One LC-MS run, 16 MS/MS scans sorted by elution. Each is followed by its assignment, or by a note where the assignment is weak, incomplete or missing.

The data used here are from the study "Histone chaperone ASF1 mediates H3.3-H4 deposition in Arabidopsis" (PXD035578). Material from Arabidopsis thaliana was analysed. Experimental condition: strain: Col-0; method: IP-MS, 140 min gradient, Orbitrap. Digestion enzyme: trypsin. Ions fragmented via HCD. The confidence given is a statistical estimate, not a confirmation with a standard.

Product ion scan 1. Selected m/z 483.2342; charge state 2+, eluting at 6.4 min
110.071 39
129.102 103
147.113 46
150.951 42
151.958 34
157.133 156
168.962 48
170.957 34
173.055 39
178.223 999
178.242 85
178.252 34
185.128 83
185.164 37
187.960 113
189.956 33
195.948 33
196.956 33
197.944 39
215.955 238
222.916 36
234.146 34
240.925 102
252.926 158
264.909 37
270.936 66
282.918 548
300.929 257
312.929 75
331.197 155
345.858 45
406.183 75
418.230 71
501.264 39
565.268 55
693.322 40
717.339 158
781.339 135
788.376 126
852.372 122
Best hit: IASEM(+15.99)SPSK
Reliability: confident, 99%
Marked peaks:
- 129.102: y1-H2O
- 147.113: y1
- 157.133: a2
- 185.128: b2
- 234.146: y2
- 331.197: y3
- 418.230: y4
- 501.264: y5-CH4SO
- 565.268: y5
- 717.339: y7-CH4SO
- 781.339: y7
- 788.376: y8-CH4SO
- 852.372: y8

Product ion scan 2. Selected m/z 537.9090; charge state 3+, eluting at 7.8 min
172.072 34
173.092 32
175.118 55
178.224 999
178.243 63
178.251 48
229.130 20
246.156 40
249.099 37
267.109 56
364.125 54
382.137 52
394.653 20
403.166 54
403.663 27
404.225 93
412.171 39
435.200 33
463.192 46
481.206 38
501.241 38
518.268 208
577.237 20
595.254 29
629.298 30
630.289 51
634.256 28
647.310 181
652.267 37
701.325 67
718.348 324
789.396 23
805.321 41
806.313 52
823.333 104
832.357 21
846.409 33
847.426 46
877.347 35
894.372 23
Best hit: EHDVNGNGAAENGTAR
Reliability: confident, 99%
Marked peaks:
- 172.072: int. NG
- 173.092: int. TA
- 175.118: y1
- 229.130: y2-NH3
- 246.156: y2
- 249.099: b2-H2O
- 267.109: b2
- 364.125: b3-H2O
- 382.137: b3
- 403.166: b8-H2O^2
- 403.663: b8-NH3^2
- 404.225: y4
- 412.171: b8^2
- 463.192: b4-H2O
- 481.206: b4
- 501.241: y5-NH3
- 518.268: y5
- 577.237: b5-H2O
- 595.254: b5
- 629.298: y6-H2O
- 630.289: y6-NH3
- 634.256: b6-H2O
- 647.310: y6
- 652.267: b6
- 701.325: y7-NH3
- 718.348: y7
- 805.321: b8-H2O
- 806.313: b8-NH3
- 823.333: b8
- 846.409: y9
- 877.347: b9-NH3
- 894.372: b9

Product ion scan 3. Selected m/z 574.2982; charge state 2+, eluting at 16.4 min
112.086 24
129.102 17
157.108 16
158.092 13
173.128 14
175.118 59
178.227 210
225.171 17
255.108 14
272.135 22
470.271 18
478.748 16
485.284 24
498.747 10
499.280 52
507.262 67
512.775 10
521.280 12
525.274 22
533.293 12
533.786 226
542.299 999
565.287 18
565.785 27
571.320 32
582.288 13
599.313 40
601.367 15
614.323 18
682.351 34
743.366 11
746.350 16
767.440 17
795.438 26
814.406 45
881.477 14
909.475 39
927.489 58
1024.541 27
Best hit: RLAEEM(+15.99)LNR
Reliability: probable, 90%
Marked peaks:
- 112.086: imm(R-NH3)
- 157.108: y1-H2O
- 158.092: y1-NH3
- 175.118: y1
- 272.135: y2-NH3
- 470.271: b4
- 485.284: y4-CH4SO
- 542.299: precursor-CH4SO^2
- 565.287: precursor-H2O^2
- 565.785: precursor-NH3^2
- 571.320: a5
- 582.288: b5-NH3
- 599.313: b5
- 614.323: y5-CH4SO
- 682.351: b6-CH4SO
- 743.366: y6-CH4SO
- 746.350: b6
- 795.438: b7-CH4SO
- 814.406: y7-CH4SO
- 909.475: b8-CH4SO
- 927.489: y8-CH4SO

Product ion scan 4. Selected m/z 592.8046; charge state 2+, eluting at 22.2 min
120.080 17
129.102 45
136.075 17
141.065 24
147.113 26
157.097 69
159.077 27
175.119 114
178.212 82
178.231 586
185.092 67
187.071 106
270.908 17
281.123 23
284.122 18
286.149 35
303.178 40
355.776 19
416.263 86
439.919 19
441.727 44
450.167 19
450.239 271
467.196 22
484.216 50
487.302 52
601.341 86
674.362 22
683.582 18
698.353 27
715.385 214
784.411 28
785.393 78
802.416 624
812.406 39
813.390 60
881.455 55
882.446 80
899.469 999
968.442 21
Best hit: ADVPSNNAIQR
Reliability: confident, 99%
Marked peaks:
- 157.097: int. PS-CO
- 159.077: a2
- 175.119: y1
- 185.092: int. PS
- 187.071: b2
- 286.149: y2-NH3
- 303.178: y2
- 416.263: y3
- 441.727: y8-NH3^2
- 450.239: y8^2
- 484.216: int. PSNNA
- 487.302: y4
- 601.341: y5
- 698.353: y6-NH3
- 715.385: y6
- 784.411: y7-H2O
- 785.393: y7-NH3
- 802.416: y7
- 881.455: y8-H2O
- 899.469: y8

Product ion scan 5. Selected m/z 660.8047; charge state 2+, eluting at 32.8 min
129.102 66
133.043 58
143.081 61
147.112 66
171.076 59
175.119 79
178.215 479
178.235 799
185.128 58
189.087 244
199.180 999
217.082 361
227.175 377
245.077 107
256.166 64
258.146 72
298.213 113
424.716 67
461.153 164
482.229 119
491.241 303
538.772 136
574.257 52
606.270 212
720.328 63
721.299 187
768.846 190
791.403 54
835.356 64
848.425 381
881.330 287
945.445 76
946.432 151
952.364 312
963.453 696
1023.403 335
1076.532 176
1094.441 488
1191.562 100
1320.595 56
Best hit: ILAAAC(+57.02)DDGC(+57.02)VR
Reliability: possible, 50%
Not ruled out: LLAAAC(+57.02)DDGC(+57.02)VR [possible, 50%]
Leucine and isoleucine cannot be told apart here.
Marked peaks, taking the likeliest candidate:
- 133.043: imm(C(cam))
- 143.081: int. AA
- 175.119: y1
- 185.128: int. LA
- 199.180: a2
- 227.175: b2
- 256.166: int. LAA
- 298.213: b3
- 491.241: y4
- 606.270: y5
- 721.299: y6
- 881.330: y7
- 952.364: y8
- 1023.403: y9
- 1094.441: y10

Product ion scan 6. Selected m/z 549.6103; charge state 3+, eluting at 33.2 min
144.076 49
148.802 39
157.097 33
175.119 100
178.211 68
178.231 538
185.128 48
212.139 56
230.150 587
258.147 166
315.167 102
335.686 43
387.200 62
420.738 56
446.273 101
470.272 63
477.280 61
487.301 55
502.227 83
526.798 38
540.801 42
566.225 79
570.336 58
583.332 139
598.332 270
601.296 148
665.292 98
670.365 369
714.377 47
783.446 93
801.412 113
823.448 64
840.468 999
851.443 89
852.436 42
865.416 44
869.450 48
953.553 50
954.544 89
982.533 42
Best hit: LREAQPSSIVDEM(+15.99)R
Reliability: confident, 99%
Marked peaks:
- 175.119: y1
- 387.200: y3-CH4SO
- 470.272: b4
- 502.227: y4-CH4SO
- 566.225: y4
- 570.336: a5
- 598.332: b5
- 601.296: y5-CH4SO
- 665.292: y5
- 714.377: y6-CH4SO
- 801.412: y7-CH4SO
- 851.443: b8-H2O
- 865.416: y7
- 869.450: b8
- 954.544: a9
- 982.533: b9

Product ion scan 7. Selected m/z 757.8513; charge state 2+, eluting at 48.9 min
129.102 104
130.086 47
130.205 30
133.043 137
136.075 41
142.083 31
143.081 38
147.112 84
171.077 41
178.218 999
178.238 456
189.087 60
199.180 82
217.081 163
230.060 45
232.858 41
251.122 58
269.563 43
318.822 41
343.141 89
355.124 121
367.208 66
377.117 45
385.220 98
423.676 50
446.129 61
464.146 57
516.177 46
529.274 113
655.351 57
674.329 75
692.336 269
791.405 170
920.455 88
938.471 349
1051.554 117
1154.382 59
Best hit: TDC(+57.02)SIFVYGSHTK
Reliability: confident, 99%
Marked peaks:
- 129.102: y1-H2O
- 130.086: y1-NH3
- 133.043: imm(C(cam))
- 136.075: imm(Y)
- 147.112: y1
- 189.087: a2
- 217.081: b2
- 367.208: y3-H2O
- 377.117: b3
- 385.220: y3
- 446.129: b4-H2O
- 464.146: b4
- 529.274: y5
- 674.329: y6-H2O
- 692.336: y6
- 791.405: y7
- 920.455: y8-H2O
- 938.471: y8
- 1051.554: y9

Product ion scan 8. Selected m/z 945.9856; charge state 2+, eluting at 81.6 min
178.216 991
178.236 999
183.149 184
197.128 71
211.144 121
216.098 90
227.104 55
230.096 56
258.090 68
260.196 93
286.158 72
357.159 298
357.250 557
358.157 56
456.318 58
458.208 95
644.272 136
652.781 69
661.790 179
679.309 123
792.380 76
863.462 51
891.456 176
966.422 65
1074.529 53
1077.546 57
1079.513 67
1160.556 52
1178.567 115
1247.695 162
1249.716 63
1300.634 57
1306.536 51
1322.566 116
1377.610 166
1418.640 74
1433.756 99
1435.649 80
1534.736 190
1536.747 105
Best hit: C(+57.02)PVTGEPHTLDDIVPIK
Reliability: confident, 99%
Marked peaks:
- 230.096: a2
- 258.090: b2
- 260.196: y2
- 357.159: b3
- 357.250: y3
- 456.318: y4
- 458.208: b4
- 644.272: b6
- 652.781: b12-H2O^2
- 661.790: b12^2
- 679.309: int. PHTLDD
- 1247.695: y11
- 1322.566: b12
- 1433.756: y13
- 1435.649: b13
- 1534.736: b14

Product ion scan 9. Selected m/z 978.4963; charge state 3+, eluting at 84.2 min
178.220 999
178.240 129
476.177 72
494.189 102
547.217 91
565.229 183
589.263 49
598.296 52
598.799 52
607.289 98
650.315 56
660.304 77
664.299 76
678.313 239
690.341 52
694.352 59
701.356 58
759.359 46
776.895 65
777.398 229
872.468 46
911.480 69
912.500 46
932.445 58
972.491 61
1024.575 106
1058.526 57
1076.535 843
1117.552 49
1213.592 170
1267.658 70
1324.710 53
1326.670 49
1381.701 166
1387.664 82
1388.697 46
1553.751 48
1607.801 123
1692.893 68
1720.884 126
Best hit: LRDSQTPLLGGENPELHPSDFTGVTPR
Reliability: probable, 90%
Marked peaks:
- 598.296: y11-H2O^2
- 598.799: y11-H2O^2 13C
- 701.356: b6
- 776.895: y14^2
- 972.491: precursor-H2O^3
- 1024.575: b9
- 1058.526: y10-H2O
- 1076.535: y10
- 1213.592: y11
- 1267.658: b12
- 1326.670: y12
- 1381.701: b13
- 1607.801: b15
- 1692.893: a16
- 1720.884: b16

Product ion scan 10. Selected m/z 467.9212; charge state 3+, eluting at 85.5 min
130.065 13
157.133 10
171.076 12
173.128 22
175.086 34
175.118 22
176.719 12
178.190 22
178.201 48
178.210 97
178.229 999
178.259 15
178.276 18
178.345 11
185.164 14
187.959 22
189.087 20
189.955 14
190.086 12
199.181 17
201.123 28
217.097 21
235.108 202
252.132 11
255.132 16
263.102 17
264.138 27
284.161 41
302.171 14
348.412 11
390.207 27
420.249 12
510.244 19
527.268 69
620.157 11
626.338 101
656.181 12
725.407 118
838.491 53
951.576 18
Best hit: DFTSLIVVHTNR
Reliability: confident, 99%
Marked peaks:
- 175.118: y1
- 235.108: a2
- 255.132: y4-H2O^2
- 263.102: b2
- 264.138: y4^2
- 284.161: int. TSL-H2O
- 302.171: int. TSL
- 390.207: y3
- 510.244: y4-NH3
- 527.268: y4
- 626.338: y5
- 725.407: y6
- 838.491: y7
- 951.576: y8

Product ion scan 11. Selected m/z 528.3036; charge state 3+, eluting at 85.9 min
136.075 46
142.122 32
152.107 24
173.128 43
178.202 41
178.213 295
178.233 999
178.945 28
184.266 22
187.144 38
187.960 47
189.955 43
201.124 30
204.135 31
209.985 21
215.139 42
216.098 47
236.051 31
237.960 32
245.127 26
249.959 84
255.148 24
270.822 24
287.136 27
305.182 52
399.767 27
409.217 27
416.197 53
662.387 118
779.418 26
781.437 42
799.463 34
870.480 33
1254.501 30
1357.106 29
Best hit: LTVSQALAHPFITGK
Reliability: probable, 85%
Marked peaks:
- 187.144: a2
- 201.124: y4-NH3^2
- 204.135: y2
- 215.139: b2
- 305.182: y3
- 662.387: y6
- 781.437: y7-H2O
- 870.480: y8

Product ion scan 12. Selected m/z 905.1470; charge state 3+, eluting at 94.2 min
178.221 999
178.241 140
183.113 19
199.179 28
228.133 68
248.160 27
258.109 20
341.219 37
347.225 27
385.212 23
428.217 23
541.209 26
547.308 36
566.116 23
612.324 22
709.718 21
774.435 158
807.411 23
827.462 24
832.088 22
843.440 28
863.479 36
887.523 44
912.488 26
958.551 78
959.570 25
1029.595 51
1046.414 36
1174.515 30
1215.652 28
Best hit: INLVKPQESTTASEDAAALGVAAEVTK
Reliability: probable, 90%
Marked peaks:
- 228.133: b2
- 248.160: y2
- 258.109: int. DAA
- 341.219: b3
- 347.225: y3
- 547.308: y5
- 774.435: y8
- 807.411: b15^2
- 887.523: y9
- 958.551: y10
- 1029.595: y11
- 1215.652: y13

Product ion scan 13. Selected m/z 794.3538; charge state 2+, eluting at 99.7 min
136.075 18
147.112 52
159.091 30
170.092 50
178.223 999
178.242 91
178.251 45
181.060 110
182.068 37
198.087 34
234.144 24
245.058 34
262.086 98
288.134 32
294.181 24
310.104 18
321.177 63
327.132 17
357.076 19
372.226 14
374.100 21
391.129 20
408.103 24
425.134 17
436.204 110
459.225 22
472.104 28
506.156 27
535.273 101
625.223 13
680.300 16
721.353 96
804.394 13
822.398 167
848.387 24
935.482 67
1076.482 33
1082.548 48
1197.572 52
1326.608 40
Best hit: NM(+15.99)EDFITWVDSSK
Reliability: confident, 99%
Marked peaks:
- 147.112: y1
- 159.091: imm(W)
- 198.087: b2-CH4SO
- 234.144: y2
- 245.058: b2-NH3
- 262.086: b2
- 321.177: y3
- 327.132: b3-CH4SO
- 374.100: b3-NH3
- 391.129: b3
- 436.204: y4
- 506.156: b4
- 535.273: y5
- 721.353: y6
- 804.394: y7-H2O
- 822.398: y7
- 935.482: y8
- 1082.548: y9
- 1197.572: y10
- 1326.608: y11

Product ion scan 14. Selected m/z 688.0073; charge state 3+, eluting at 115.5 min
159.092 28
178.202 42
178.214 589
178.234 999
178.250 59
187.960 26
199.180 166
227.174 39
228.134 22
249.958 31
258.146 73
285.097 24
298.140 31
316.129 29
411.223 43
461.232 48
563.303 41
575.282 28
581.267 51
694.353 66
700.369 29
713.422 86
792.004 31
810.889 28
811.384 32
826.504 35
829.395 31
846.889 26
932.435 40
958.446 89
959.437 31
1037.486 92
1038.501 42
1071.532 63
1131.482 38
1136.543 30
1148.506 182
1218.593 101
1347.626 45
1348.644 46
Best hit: SGLLASWEFLEEHMERK
Reliability: confident, 99%
Marked peaks:
- 159.092: imm(W)
- 258.146: b3
- 563.303: y4
- 700.369: y5
- 810.889: y12^2
- 811.384: y6-H2O
- 829.395: y6
- 958.446: y7
- 1071.532: y8
- 1218.593: y9
- 1347.626: y10

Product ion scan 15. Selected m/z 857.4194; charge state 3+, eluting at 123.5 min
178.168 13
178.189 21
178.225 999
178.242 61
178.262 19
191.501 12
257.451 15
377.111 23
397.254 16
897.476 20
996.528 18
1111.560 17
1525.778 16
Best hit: DTC(+57.02)IVELSQGLDQDVSNLGEHIK
Reliability: possible, 60%
Marked peaks:
- 377.111: b3
- 397.254: y3
- 897.476: y8
- 1111.560: y10

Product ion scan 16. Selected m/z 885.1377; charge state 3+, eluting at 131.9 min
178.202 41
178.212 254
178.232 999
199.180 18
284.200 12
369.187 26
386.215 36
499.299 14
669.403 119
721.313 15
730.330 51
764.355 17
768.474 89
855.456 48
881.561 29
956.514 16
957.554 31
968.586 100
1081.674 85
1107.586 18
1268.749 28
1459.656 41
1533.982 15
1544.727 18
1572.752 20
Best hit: LDEDRLITGC(+57.02)DNGIISLVGILPNR
Reliability: probable, 90%
Marked peaks:
- 284.200: int. GII
- 369.187: y3-NH3
- 386.215: y3
- 499.299: y4
- 669.403: y6
- 721.313: b13-H2O^2
- 730.330: b13^2
- 768.474: y7
- 855.456: b7
- 881.561: y8
- 956.514: b8
- 968.586: y9
- 1081.674: y10
- 1459.656: b13
- 1572.752: b14